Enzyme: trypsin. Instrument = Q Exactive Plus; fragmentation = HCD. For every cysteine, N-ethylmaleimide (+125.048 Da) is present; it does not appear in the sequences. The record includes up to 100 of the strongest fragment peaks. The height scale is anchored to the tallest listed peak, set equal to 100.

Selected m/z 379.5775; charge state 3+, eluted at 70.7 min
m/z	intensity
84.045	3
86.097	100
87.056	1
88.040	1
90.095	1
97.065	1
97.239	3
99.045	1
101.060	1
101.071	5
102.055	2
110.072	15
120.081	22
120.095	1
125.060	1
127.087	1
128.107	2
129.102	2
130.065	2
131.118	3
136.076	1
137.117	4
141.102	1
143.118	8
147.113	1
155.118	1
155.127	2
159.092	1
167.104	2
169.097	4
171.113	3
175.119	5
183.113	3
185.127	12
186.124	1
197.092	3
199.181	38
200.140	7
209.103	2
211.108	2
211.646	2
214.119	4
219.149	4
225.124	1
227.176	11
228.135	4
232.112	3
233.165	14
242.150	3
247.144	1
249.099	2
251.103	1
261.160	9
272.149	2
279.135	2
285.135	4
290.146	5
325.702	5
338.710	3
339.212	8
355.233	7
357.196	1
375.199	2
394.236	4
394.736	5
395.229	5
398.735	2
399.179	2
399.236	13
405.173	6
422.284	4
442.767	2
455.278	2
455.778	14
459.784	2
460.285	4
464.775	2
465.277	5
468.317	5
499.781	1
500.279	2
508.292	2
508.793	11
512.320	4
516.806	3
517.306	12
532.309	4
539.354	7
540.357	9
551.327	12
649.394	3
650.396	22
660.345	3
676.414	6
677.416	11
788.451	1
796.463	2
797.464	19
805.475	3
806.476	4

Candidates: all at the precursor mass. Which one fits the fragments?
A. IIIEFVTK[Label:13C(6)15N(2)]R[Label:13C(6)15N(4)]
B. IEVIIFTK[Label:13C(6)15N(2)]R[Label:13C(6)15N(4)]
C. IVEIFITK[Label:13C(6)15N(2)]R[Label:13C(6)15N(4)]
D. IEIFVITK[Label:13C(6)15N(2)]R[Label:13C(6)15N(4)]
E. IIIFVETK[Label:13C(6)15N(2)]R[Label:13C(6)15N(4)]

Answer E: IIIFVETK[Label:13C(6)15N(2)]R[Label:13C(6)15N(4)].

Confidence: 0.99
Fragment matches:
- 84.045: immonium E-H2O
- 86.097: immonium L/I
- 102.055: immonium E
- 120.081: immonium F
- 185.127: y1
- 199.181: a2
- 211.646: y3^2
- 219.149: internal FV-CO
- 227.176: b2
- 233.165: internal IF-CO
- 247.144: internal FV
- 261.160: internal IF
- 325.702: y5^2
- 399.236: y6^2
- 422.284: y3
- 455.778: y7^2
- 512.320: y8^2
- 551.327: y4
- 650.396: y5
- 797.464: y6